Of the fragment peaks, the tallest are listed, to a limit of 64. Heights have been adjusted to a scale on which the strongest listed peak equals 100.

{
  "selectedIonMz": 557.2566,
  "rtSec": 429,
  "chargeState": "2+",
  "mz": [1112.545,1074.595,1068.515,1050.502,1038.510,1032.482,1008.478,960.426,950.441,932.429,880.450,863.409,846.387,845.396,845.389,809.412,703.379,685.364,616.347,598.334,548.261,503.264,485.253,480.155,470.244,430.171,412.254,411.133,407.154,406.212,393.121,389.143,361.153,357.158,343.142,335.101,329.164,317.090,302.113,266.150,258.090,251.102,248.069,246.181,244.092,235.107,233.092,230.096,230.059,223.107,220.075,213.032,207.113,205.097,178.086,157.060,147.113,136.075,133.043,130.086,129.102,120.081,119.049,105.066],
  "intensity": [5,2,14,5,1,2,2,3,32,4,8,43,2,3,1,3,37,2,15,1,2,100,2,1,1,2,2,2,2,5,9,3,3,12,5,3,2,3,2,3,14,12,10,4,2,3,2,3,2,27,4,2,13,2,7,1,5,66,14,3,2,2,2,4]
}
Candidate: YSC[Carbamidomethyl]SLPC[Carbamidomethyl]VK
P(correct): 0.99
Other possibilities: none found
Chemical formula: C47H76N12O15S2 | Precursor error: -0.7 ppm | Measured neutral mass: 1112.499 Da | Residues whose order the peaks leave open: none
Peak labels:
503.264,y(4)
136.075,imm. Y
863.409,y(7)
703.379,y(6)
950.441,y(8)
223.107,a(2)
616.347,y(5)
258.090,internal PC[Carbamidomethyl]
133.043,imm. C(cam)
357.158,internal PC[Carbamidomethyl]V
251.102,b(2)
248.069,internal SC[Carbamidomethyl]
393.121,b(3)-H2O
406.212,y(3)
147.113,y(1)
343.142,internal C[Carbamidomethyl]SL-H2O
220.075,internal SC[Carbamidomethyl]-CO
246.181,y(2)
932.429,y(8)-H2O
845.396,y(7)-H2O
317.090,internal SC[Carbamidomethyl]S-H2O
361.153,internal C[Carbamidomethyl]SL
335.101,internal SC[Carbamidomethyl]S
130.086,y(1)-NH3
230.096,internal PC[Carbamidomethyl]-CO
129.102,y(1)-H2O
230.059,internal SC[Carbamidomethyl]-H2O
485.253,y(4)-H2O
411.133,b(3)
846.387,y(7)-NH3
685.364,y(6)-H2O
233.092,b(2)-H2O
470.244,internal LPC[Carbamidomethyl]V
480.155,b(4)-H2O

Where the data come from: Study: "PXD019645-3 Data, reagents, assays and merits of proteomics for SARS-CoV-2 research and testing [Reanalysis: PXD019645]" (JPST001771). Conditions of this sample: material: cells. Digestion enzyme: trypsin. Spectrometer: Orbitrap Fusion Lumos.